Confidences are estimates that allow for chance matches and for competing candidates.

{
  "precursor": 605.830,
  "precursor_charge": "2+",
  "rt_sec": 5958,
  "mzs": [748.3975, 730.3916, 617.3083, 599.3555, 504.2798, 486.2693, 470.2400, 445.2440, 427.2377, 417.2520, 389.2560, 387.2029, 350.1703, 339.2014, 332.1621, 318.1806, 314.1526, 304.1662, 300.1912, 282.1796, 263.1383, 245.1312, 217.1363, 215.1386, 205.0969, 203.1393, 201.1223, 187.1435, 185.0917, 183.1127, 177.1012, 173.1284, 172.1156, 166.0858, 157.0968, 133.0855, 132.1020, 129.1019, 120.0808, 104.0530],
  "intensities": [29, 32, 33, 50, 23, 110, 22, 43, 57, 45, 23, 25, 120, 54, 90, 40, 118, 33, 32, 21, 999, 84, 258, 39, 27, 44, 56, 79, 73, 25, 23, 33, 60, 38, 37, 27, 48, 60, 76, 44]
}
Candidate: MISIVGFLSPF, 99%
Modified residues: none
Elemental formula: C59H91N11O14S
Share of listed intensity explained: 80%
Bonds covered: 7 of 10
Protein: PRA1 family protein 3 (ARL6IP5, O75915)
Position in protein: 54-64
Organism: Homo sapiens
Precursor neutral mass: 1209.645 Da
Specificity: one end was not made by the enzyme
Order not fixed by the main ion series: M1-I2, V5-F7
Annotated peaks: 104.0530 (Imm-M), 120.0808 (Imm-F), 129.1019 (int. VG-CO), 157.0968 (int. VG), 166.0858 (y1), 173.1284 (int. IS-CO), 177.1012 (int. GF-CO), 183.1127 (int. IS-H2O), 185.0917 (int. SP), 201.1223 (int. IS), 205.0969 (int. GF), 217.1363 (a2), 245.1312 (b2), 263.1383 (y2), 282.1796 (int. SIV-H2O), 300.1912 (int. SIV), 304.1662 (a3), 314.1526 (b3-H2O), 318.1806 (int. GFL), 332.1621 (b3), 350.1703 (y3), 417.2520 (a4), 427.2377 (b4-H2O), 445.2440 (b4), 730.3916 (b7-H2O), 748.3975 (b7)

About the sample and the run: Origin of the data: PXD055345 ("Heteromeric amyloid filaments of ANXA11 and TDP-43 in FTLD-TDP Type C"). Derived from Homo sapiens. Digestion protease: chymotrypsin. The instrument in this experiment was Q Exactive Plus; ions were fragmented by HCD.